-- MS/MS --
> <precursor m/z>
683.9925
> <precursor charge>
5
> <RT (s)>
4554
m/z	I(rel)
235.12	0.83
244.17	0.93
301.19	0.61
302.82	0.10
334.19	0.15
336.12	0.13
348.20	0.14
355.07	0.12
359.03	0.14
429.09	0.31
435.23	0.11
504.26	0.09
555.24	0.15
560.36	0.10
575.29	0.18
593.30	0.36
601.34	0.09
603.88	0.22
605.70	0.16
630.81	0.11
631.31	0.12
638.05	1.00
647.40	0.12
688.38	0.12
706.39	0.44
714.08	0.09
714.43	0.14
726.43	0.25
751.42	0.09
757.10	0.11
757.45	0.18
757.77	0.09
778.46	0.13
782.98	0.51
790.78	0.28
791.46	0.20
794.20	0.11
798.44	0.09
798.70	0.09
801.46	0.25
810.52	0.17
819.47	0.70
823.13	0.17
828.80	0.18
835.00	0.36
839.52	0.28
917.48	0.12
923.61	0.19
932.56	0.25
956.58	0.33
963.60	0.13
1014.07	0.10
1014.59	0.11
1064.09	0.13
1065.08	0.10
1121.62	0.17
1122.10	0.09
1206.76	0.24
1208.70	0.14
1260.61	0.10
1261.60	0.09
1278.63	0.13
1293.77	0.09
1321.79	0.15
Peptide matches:
- LIPHVTSAINTELDPHILSASPSVISRPIIPK [very high]
PTMs: none
Molecular formula: C155H259N41O45
Explained intensity: 58%
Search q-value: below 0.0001
Protein: Uncharacterized protein KIAA1958 homolog (Q8C4P0)
Protein positions: 252-283
Residues whose order the peaks leave open: L1-V5, T6-A8, S19-A20, P22-V24, S26-I30, P31-K32
Peak assignments:
- int(PH), 235.12
- y2, 244.17
- int(PHV), 334.19
- int(IPH), 348.20
- int(PHVT), 435.23
- b5, 560.36
- int(PHVTSA), 593.30
- y11²⁺, 603.88
- y17³⁺, 605.70
- y18³⁺, 638.05
- y12²⁺, 647.40
- y20³⁺, 714.08
- y14²⁺, 726.43
- y21³⁺, 757.10
- y15²⁺, 782.98
- y22³⁺, 790.78
- b8-H2O, 801.46
- y7, 810.52
- b8, 819.47
- y23³⁺, 828.80
- y16²⁺, 839.52
- y8, 923.61
- b9, 932.56
- y18²⁺, 956.58
- y19²⁺, 1014.07
- y11, 1206.76
- y12, 1293.77

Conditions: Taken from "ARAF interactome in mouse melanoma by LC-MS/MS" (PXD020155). Species sampled: Mus musculus. The study asks which proteins bind ARAF in NRAS-mutated mouse melanoma cells. Endogenous ARAF was immunoprecipitated from ARAF-only cells (BRAF and CRAF double knockout, 5 replicates) and from control cells with shRNA knockdown of ARAF (4 replicates). The immune complexes were compared by label-free quantitative LC-MS/MS. NP40 lysis; anti-ARAF immunoprecipitation with protein-A magnetic beads; on-bead trypsin/LysC digestion; C18 StageTip desalting; nanoLC on a 50 cm C18 column; Q Exactive HF-X, data-dependent top-20 HCD, label-free. Experimental condition: strain: NRAS-mutated mouse melanoma cells; material: cultured melanoma cells; medium: HAM F-12 with 10% fetal bovine serum; extract: anti-ARAF immunoprecipitation, on-bead tryptic digest. Proteins were subjected to digestion with trypsin. Fragmentation by HCD; spectra measured on Q Exactive HF-X.